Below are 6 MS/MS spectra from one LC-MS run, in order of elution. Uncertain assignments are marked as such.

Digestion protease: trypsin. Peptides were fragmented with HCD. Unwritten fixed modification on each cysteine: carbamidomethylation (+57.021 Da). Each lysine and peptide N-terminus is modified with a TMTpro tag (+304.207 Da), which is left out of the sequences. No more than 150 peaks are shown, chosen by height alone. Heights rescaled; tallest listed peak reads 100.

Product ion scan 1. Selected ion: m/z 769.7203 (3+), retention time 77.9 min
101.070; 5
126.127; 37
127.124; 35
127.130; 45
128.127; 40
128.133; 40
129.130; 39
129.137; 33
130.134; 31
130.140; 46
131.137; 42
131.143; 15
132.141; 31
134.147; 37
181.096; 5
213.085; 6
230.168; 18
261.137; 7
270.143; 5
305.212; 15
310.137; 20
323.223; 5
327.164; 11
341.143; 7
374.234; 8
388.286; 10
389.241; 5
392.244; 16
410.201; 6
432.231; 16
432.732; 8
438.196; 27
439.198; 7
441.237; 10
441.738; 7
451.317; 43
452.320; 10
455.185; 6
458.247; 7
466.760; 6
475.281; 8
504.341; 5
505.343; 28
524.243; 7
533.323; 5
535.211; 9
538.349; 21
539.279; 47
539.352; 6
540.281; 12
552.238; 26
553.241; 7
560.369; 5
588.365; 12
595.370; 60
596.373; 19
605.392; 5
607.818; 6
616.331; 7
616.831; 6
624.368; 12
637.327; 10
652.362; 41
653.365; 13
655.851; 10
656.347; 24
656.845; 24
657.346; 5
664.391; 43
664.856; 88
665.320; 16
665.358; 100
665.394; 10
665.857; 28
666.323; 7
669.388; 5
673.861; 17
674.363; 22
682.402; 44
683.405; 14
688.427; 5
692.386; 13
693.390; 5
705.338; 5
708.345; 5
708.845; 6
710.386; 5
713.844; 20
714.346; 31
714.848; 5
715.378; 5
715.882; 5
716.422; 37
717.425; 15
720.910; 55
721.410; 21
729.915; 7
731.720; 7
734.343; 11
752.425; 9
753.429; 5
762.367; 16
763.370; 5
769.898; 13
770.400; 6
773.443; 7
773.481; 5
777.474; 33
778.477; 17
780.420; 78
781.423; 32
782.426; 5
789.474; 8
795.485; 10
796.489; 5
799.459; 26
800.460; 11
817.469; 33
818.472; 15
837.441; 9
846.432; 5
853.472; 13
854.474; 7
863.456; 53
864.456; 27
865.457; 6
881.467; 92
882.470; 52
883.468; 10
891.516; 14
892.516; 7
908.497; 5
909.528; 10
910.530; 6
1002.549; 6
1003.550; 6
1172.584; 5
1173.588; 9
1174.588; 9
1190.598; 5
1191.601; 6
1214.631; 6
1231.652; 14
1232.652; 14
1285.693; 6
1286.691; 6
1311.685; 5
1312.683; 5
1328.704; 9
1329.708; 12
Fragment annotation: -
Best match: unidentified

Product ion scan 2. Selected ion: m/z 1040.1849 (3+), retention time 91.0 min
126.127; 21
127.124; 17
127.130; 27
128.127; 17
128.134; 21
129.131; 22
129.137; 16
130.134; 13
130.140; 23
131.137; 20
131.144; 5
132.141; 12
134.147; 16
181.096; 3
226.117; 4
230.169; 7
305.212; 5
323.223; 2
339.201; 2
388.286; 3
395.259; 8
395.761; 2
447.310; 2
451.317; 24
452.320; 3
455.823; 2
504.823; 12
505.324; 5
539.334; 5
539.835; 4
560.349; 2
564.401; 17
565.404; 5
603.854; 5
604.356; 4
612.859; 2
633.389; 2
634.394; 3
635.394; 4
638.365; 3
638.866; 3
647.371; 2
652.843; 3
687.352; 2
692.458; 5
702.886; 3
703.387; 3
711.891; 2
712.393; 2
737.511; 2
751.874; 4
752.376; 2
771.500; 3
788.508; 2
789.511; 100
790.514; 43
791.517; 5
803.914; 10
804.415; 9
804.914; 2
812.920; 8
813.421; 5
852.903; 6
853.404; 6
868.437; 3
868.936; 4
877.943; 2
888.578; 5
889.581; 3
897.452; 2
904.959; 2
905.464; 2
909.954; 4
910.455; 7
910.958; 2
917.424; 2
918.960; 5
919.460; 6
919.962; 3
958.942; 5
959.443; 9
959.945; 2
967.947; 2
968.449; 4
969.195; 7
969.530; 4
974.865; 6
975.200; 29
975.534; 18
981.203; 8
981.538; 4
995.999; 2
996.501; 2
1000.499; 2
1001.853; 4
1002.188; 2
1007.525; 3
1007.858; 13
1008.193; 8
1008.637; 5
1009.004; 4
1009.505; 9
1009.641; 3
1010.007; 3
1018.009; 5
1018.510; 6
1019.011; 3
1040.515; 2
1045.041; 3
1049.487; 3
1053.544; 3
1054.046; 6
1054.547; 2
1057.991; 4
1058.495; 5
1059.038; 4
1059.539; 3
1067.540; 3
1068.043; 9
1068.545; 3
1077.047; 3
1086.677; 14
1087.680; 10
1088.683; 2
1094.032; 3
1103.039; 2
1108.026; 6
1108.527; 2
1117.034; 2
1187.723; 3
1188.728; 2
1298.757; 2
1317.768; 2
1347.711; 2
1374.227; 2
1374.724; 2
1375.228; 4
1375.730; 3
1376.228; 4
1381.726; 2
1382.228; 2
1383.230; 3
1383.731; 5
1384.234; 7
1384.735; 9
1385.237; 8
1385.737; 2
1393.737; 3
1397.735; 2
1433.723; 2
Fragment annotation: y1 +K = 451.32, y2 +L = 564.40, y3 +Q = 692.46, y4 +P = 789.51, y4^2 = 395.26, y5 +V = 888.58, y7 +PT = 1086.68, b1 +K = 737.51, b2^2 +R = 447.31, b3 +D = 1008.64, b3^2 = 504.82, b5^2 +S(ph)E = 652.84, y4-H2O = 771.50, y9-H3PO4 = 1298.76, b4-H3PO4^2 = 539.33, b5-H3PO4^2 = 603.85, b6-H3PO4^2 = 647.37, b6-H2O^2 = 687.35, b7-H3PO4^2 = 711.89, b7-H2O^2 = 751.87, b9-H3PO4^2 = 812.92, b9-H2O^2 = 852.90, b10-H2O^2 = 917.42, b11-H3PO4^2 = 967.95, prec-H3PO4^3 = 1007.53, int PQ = 226.12, int PQL = 339.20, cleaved tag = 305.21, reporter ion = 126.13, reporter ion = 127.12, reporter ion = 127.13, reporter ion = 128.13, reporter ion = 128.13, reporter ion = 129.13, reporter ion = 129.14, reporter ion = 130.13, reporter ion = 130.14, reporter ion = 131.14, reporter ion = 131.14, reporter ion = 132.14, reporter ion = 134.15, y4^2 M+1 = 395.76, y1 M+1 = 452.32, b3^2 M+1 = 505.32, b4-H3PO4^2 M+1 = 539.84, y2 M+1 = 565.40, b5-H3PO4^2 M+1 = 604.36, b7-H3PO4^2 M+1 = 712.39, b7-H2O^2 M+1 = 752.38, y4 M+1 = 790.51, y4 M+2 = 791.52, b9-H3PO4^2 M+1 = 813.42, b9-H2O^2 M+1 = 853.40, y5 M+1 = 889.58, b11-H3PO4^2 M+1 = 968.45, b3 M+1 = 1009.64, y7 M+1 = 1087.68, y7 M+2 = 1088.68
Best match: KRDS(ph)ESESDET(ph)PTVPQLK
Reliability: 45%
Could also be: KRDS(ph)ES(ph)ESDETPTVPQLK, 30%; KRDS(ph)ESES(ph)DETPTVPQLK, 20%

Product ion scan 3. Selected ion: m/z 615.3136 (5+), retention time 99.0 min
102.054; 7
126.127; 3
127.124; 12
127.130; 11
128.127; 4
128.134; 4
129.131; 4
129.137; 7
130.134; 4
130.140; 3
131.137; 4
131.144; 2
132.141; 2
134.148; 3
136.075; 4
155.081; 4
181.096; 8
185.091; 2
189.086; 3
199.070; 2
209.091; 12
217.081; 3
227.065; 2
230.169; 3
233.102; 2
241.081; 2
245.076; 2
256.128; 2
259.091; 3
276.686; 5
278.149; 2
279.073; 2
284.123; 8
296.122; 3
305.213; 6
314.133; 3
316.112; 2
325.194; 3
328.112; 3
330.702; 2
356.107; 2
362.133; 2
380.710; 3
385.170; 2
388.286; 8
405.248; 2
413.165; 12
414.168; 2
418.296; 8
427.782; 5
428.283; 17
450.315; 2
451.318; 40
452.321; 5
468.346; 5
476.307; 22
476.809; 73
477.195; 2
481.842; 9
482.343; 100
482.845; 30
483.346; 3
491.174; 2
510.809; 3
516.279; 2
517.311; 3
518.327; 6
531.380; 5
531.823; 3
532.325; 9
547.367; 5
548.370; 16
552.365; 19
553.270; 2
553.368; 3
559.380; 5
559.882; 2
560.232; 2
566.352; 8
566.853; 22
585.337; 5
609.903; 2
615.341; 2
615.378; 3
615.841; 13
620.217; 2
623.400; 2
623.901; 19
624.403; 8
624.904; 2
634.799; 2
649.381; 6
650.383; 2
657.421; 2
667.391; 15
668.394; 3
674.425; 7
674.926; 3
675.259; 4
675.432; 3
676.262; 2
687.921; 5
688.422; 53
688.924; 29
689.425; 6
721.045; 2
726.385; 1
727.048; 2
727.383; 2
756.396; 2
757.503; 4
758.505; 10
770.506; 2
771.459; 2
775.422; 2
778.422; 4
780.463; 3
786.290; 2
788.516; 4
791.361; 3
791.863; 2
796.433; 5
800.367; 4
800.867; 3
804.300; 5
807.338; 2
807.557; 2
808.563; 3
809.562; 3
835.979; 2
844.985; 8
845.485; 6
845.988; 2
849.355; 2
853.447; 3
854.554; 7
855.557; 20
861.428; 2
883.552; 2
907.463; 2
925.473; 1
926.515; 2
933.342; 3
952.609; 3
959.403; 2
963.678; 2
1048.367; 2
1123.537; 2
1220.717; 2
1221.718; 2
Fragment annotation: y1 +K = 451.32, y2 +T = 552.37, y2^2 = 276.69, y3 +D = 667.39, y4 +E = 796.43, y5 +E = 925.47, y11^2 = 849.36, b1 +L = 418.30, b2 +L = 531.38, b3 +K = 963.68, b3^2 = 482.34, b5^2 +PG = 559.38, b6^2 +E = 623.90, b7^2 +E = 688.42, b9^2 +PS = 780.46, b10^2 +E = 844.99, b11^2 +Y = 926.52, y3-H2O = 649.38, y3-H2O^2 = 325.19, y4-H2O = 778.42, y5-H2O = 907.46, y7-H3PO4 = 1123.54, y11-H3PO4^2 = 800.37, b9-H2O^2 = 771.46, b10-H2O^2 = 835.98, int PG = 155.08, int PS = 185.09, int SE-CO = 189.09, int SE-H2O = 199.07, int SE = 217.08, int DE-H2O = 227.07, int EE-H2O = 241.08, int DE = 245.08, int EE = 259.09, int PGE = 284.12, int EPS-H2O = 296.12, int EPS = 314.13, int GEE = 316.11, int PGEE = 413.17, int PSEY = 477.20, immonium E = 102.05, immonium Y = 136.08, cleaved tag = 305.21, reporter ion = 126.13, reporter ion = 127.12, reporter ion = 127.13, reporter ion = 128.13, reporter ion = 128.13, reporter ion = 129.13, reporter ion = 129.14, reporter ion = 130.13, reporter ion = 130.14, reporter ion = 131.14, reporter ion = 131.14, reporter ion = 132.14, reporter ion = 134.15, int PGEE M+1 = 414.17, y1 M+1 = 452.32, b3^2 M+1 = 482.85, b3^2 M+2 = 483.35, y2 M+1 = 553.37, b5^2 M+1 = 559.88, b6^2 M+1 = 624.40, b6^2 M+2 = 624.90, y3-H2O M+1 = 650.38, y3 M+1 = 668.39, b7^2 M+1 = 688.92, b7^2 M+2 = 689.43, y11-H3PO4^2 M+1 = 800.87, b10^2 M+1 = 845.49, b10^2 M+2 = 845.99
Best match: LLKPGEEPSEYT(ph)DEEDTK
Reliability: 65%
Could also be: LLKPGEEPS(ph)EYTDEEDTK, 15%; LLKPGEEPSEY(ph)TDEEDTK, 15%

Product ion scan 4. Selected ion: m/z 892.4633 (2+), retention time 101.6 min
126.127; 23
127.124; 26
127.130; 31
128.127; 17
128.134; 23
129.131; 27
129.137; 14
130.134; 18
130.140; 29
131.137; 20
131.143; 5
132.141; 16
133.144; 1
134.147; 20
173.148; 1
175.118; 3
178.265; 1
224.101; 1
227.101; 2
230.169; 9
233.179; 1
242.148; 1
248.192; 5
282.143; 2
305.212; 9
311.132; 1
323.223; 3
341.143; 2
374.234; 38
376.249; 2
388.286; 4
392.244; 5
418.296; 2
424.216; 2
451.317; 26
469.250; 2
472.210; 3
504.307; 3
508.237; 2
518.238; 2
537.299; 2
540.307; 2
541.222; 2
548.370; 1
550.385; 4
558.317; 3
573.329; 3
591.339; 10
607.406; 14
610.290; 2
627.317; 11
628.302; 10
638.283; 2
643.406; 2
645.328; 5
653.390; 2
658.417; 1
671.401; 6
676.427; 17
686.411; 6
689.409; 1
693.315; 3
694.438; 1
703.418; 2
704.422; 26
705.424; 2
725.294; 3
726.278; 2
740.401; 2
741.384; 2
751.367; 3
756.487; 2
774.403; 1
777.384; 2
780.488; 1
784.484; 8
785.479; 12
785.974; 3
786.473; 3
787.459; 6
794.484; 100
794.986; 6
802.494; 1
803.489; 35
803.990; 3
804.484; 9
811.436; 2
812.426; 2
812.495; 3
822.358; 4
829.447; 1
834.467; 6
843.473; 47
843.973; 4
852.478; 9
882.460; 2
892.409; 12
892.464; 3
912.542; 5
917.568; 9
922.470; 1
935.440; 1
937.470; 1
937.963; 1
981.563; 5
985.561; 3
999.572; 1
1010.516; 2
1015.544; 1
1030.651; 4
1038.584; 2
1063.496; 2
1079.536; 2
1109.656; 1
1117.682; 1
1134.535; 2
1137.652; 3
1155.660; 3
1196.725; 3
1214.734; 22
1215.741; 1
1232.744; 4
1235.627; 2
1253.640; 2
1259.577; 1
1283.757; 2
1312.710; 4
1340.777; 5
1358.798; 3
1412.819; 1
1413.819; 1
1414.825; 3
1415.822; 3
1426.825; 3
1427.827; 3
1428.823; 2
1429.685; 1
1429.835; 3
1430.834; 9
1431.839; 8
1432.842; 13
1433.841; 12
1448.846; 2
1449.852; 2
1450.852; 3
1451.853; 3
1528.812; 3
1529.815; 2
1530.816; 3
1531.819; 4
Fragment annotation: y1 +K = 451.32, y2 +V = 550.39, y3 +G = 607.41, y4 +S(ph) = 774.40, y6 +LQ = 1015.54, y9 +PSL = 1312.71, b1 +S(ph) = 472.21, b5 = 882.46, b6 +Q = 1010.52, y4-H3PO4 = 676.43, y6-H3PO4 = 917.57, y7-H3PO4 = 1030.65, y8-H3PO4 = 1117.68, y9-H3PO4 = 1214.73, b3-H3PO4 = 558.32, b3-H2O = 638.28, b4-H3PO4 = 671.40, b4-H2O = 751.37, b5-H3PO4 = 784.48, b6-H3PO4 = 912.54, b7-H3PO4 = 1079.54, b9-H3PO4 = 1235.63, a3 = 628.30, prec-H3PO4^2 = 843.47, prec^2 = 892.46, cleaved tag = 305.21, reporter ion = 126.13, reporter ion = 127.12, reporter ion = 127.13, reporter ion = 128.13, reporter ion = 128.13, reporter ion = 129.13, reporter ion = 129.14, reporter ion = 130.13, reporter ion = 130.14, reporter ion = 131.14, reporter ion = 131.14, reporter ion = 132.14, reporter ion = 133.14, reporter ion = 134.15, prec-H3PO4^2 M+1 = 843.97, y9-H3PO4 M+1 = 1215.74
Best match: S(ph)PSLLQS(ph)GVK
Reliability: 99%

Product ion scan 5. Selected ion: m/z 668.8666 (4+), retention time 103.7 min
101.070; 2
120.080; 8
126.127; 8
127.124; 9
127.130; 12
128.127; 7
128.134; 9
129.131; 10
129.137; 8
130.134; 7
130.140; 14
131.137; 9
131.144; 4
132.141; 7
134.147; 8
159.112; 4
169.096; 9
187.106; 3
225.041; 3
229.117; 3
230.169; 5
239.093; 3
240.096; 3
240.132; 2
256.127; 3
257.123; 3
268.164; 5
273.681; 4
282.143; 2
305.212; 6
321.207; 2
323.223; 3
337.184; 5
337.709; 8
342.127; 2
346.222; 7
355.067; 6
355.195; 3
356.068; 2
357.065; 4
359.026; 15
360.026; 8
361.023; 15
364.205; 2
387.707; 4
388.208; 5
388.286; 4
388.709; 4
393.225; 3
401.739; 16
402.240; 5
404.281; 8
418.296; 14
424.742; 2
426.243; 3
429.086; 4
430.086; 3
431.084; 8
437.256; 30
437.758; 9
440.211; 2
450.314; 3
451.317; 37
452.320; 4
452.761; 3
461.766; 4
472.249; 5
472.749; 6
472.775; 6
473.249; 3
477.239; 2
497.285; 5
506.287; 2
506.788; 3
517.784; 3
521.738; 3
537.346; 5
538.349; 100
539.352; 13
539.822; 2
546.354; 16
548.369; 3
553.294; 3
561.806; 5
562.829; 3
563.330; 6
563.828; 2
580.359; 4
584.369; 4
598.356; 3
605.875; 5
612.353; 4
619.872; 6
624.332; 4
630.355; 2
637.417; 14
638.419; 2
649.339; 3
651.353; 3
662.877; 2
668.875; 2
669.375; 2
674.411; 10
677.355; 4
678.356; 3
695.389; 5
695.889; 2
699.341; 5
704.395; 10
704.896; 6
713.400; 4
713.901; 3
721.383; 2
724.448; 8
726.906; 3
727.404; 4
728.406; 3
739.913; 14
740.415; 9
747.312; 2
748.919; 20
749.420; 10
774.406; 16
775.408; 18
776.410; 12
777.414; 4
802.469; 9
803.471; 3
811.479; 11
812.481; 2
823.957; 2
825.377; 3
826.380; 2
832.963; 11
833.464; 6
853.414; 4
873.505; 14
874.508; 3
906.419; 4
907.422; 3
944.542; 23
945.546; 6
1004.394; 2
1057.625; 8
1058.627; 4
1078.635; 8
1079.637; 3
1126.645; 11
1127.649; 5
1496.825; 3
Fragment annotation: y1 +K = 451.32, y2 +S = 538.35, y3 +V = 637.42, y4 +S = 724.45, y5 +S = 811.48, y8 +PAV = 1078.64, y8^2 = 539.82, b1 +L = 418.30, b2 +Q = 546.35, b3 +Q = 674.41, b4 +Q = 802.47, b5 +A = 873.51, b6 +A = 944.54, b7 +L = 1057.63, b8-H3PO4 = 1126.65, b12-H3PO4 = 1496.83, int APA = 240.13, int PAV = 268.16, int PAVS = 355.20, immonium Q = 101.07, cleaved tag = 305.21, reporter ion = 126.13, reporter ion = 127.12, reporter ion = 127.13, reporter ion = 128.13, reporter ion = 128.13, reporter ion = 129.13, reporter ion = 129.14, reporter ion = 130.13, reporter ion = 130.14, reporter ion = 131.14, reporter ion = 131.14, reporter ion = 132.14, reporter ion = 134.15, y1 M+1 = 452.32, y2 M+1 = 539.35, y3 M+1 = 638.42, b4 M+1 = 803.47, y5 M+1 = 812.48, b5 M+1 = 874.51, b6 M+1 = 945.55, b7 M+1 = 1058.63, y8 M+1 = 1079.64, b8-H3PO4 M+1 = 1127.65
Best match: LQQQAALS(ph)PTTAPAVSSVSK
Reliability: 98%

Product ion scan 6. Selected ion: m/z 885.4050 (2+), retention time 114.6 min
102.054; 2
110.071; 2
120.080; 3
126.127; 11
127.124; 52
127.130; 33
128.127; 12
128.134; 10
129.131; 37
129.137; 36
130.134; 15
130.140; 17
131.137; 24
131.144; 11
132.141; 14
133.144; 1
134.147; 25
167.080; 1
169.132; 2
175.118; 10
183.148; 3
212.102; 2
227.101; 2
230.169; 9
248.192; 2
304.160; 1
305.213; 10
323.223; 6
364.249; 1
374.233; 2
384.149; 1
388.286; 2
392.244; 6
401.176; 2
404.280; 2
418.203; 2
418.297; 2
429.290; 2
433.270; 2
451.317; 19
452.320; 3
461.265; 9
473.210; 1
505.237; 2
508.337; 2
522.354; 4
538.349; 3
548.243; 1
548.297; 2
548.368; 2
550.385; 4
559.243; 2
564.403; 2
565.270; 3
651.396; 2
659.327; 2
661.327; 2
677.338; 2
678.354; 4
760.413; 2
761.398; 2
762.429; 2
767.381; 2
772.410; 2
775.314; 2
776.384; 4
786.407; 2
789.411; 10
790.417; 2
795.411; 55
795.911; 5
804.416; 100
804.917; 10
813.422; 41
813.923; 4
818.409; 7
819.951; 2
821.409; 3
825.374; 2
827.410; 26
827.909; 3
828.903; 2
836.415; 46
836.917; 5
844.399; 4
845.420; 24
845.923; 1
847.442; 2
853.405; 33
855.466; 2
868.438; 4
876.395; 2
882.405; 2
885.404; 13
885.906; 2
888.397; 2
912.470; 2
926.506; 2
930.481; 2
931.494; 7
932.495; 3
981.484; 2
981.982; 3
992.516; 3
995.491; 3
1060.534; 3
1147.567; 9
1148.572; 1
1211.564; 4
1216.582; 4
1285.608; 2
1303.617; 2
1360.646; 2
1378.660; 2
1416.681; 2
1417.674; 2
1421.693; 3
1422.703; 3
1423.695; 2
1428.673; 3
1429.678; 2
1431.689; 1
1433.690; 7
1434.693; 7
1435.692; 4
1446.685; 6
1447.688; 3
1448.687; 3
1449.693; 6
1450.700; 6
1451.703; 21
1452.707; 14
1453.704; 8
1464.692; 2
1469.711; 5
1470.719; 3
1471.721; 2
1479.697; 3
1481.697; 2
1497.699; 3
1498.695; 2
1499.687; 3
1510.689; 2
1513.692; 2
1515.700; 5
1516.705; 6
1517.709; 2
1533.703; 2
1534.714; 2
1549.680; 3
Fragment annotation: y1 +R = 175.12, y2 +E = 304.16, y3 +N = 418.20, y4 +F = 565.27, y5 +I = 678.35, y7 +GM(ox) = 882.41, y8 +L = 995.49, y10 +SE = 1211.56, b1 +S = 392.24, b2 +S(ph) = 559.24, b4 +SE = 775.31, b5 +L = 888.40, y3-NH3 = 401.18, y4-NH3 = 548.24, y5-NH3 = 661.33, y7-CH4SO = 818.41, y8-CH4SO = 931.49, y9-CH4SO = 1060.53, y10-CH4SO = 1147.57, b2-H3PO4 = 461.27, b3-H3PO4 = 548.30, b4-H3PO4 = 677.34, b6-H3PO4 = 847.44, b11-H3PO4 = 1497.70, a1 = 364.25, prec-H3PO4^2 = 836.42, prec-CH4SO^2 = 853.41, prec-H2O^2 = 876.40, prec^2 = 885.40, immonium E = 102.05, immonium F = 120.08, cleaved tag = 305.21, reporter ion = 126.13, reporter ion = 127.12, reporter ion = 127.13, reporter ion = 128.13, reporter ion = 128.13, reporter ion = 129.13, reporter ion = 129.14, reporter ion = 130.13, reporter ion = 130.14, reporter ion = 131.14, reporter ion = 131.14, reporter ion = 132.14, reporter ion = 133.14, reporter ion = 134.15, prec-H3PO4^2 M+1 = 836.92, prec^2 M+1 = 885.91, y8-CH4SO M+1 = 932.50, y10-CH4SO M+1 = 1148.57, b11-H3PO4 M+1 = 1498.70, b11-H3PO4 M+2 = 1499.69
Best match: SS(ph)SELGM(ox)IFNER
Reliability: 90%
Could also be: S(ph)SSELGM(ox)IFNER, 5%